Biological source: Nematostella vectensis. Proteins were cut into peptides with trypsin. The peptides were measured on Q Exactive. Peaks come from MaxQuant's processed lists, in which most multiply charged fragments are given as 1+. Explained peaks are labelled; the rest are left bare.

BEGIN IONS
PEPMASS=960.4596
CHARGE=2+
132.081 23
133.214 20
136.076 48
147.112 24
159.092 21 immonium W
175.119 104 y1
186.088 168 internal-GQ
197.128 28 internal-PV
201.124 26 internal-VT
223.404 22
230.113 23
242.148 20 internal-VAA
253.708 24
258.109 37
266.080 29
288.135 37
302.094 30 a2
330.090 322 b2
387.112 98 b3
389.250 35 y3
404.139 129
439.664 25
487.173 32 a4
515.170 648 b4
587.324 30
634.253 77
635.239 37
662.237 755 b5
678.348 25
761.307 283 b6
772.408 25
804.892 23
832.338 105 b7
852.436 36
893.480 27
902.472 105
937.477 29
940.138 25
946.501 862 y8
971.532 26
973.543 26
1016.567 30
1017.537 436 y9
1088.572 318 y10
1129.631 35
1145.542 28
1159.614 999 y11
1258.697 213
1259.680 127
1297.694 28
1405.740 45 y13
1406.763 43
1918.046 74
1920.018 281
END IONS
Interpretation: C(pyrocam)WGQFVAAAPVTMETLR (0.75)